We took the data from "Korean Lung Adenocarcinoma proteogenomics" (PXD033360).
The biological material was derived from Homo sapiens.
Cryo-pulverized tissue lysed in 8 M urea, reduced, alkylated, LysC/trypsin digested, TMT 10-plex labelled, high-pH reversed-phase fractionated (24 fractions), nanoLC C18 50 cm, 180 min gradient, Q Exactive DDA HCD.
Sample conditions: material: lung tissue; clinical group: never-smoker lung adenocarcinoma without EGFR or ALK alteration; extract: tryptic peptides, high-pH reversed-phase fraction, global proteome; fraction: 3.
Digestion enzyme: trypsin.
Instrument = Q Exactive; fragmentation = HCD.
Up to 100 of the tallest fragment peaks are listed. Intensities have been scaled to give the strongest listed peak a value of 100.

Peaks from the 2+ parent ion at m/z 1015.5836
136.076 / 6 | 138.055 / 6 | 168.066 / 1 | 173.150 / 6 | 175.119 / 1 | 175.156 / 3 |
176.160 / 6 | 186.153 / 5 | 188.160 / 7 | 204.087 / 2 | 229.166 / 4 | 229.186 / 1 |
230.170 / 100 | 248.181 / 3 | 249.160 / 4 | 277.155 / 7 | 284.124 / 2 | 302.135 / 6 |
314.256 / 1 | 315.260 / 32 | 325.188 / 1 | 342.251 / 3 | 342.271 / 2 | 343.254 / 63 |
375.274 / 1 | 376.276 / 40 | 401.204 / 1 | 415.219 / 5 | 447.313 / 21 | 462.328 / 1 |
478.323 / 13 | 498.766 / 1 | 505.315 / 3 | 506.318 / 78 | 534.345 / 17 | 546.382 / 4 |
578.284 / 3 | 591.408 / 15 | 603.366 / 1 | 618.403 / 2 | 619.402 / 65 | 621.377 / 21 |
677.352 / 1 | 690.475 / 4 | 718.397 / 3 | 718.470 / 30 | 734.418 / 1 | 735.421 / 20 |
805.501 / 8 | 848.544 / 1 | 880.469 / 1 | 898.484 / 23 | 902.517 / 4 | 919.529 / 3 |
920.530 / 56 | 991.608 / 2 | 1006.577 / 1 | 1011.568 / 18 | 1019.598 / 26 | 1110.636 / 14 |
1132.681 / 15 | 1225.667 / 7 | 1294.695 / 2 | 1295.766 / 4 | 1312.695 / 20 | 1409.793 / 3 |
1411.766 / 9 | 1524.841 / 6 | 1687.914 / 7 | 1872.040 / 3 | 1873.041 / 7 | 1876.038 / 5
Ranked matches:
1) [TMT6plex]-LYLVSDVLYNSSAK[TMT6plex] | near certain
Modified residues: a TMT 6/10/11-plex tag on the N-terminus and a TMT 6/10/11-plex tag on K14 | Calculated mass: 2029.1501 Da | Cleavages seen: 13 of 13 | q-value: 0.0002 | Protein match: U2 snRNP-associated SURP motif-containing protein (U2SURP, O15042) | Position in protein: 595-608 | Stretches of unproven order: none
Peak assignments: [(136.076, "Y immonium"), (230.170, "intact tag"), (249.160, "int. YL-CO"), (277.155, "int. YL"), (284.124, "int. VSD-H2O"), (302.135, "int. VSD"), (315.260, "a1"), (343.254, "b1"), (376.276, "y1"), (401.204, "int. VSDV"), (415.219, "int. LVSD"), (447.313, "y2"), (478.323, "a2"), (506.318, "b2"), (534.345, "y3"), (591.408, "a3"), (603.366, "y4-H2O"), (619.402, "b3"), (621.377, "y4"), (690.475, "a4"), (718.397, "y5-NH3"), (718.470, "b4"), (735.421, "y5"), (805.501, "b5"), (880.469, "y6-H2O"), (898.484, "y6"), (902.517, "b6-H2O"), (920.530, "b6"), (991.608, "a7"), (1006.577, "parent-H2O++"), (1011.568, "y7"), (1019.598, "b7"), (1110.636, "y8"), (1132.681, "b8"), (1225.667, "y9"), (1294.695, "y10-H2O"), (1312.695, "y10"), (1409.793, "b10"), (1411.766, "y11"), (1524.841, "y12"), (1687.914, "y13")]